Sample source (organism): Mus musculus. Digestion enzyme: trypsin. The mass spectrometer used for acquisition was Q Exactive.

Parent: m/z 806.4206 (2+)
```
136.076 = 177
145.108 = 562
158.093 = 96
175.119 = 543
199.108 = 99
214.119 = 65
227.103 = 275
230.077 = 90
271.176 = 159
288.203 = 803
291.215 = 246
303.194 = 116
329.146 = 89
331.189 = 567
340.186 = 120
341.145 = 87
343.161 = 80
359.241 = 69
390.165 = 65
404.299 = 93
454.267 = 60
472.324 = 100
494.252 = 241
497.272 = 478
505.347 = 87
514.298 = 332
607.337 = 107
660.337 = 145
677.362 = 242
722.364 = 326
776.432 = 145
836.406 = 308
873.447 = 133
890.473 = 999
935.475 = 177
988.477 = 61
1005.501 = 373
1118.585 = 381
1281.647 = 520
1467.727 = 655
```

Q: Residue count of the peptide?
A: The peptide has 11 residues.

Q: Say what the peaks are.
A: 890.473 (y7); 288.203 (y2); 331.189 (b1); 145.108 (tag ion); 175.119 (y1); 1281.647 (y10); 497.272 (y4-NH3); 1118.585 (y9); 1005.501 (y8); 514.298 (y4); 722.364 (b4); 836.406 (b5); 227.103 (int(PE)); 677.362 (y5); 494.252 (b2); 136.076 (Imm-Y); 935.475 (b6); 271.176 (y2-NH3); 776.432 (y6); 660.337 (y5-NH3); 873.447 (y7-NH3); 340.186 (int(PEL)); 303.194 (a1); 607.337 (b3); 199.108 (int(PE-CO)); 158.093 (y1-NH3); 230.077 (int(DN)); 329.146 (int(DNV)); 343.161 (int(LDN)); 390.165 (int(YPE)); 214.119 (int(NV)); 988.477 (y8-NH3)

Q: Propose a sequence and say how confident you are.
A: [+144.1021]-WYLDNVYPELR 99%

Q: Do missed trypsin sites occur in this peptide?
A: Missed cleavages: none.

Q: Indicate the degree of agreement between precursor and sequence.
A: The expected m/z is 806.4180, making the error +3.2 ppm.

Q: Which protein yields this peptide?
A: Polypeptide N-acetylgalactosaminyltransferase 2 (Galnt2, Q6PB93), residues 427 to 437.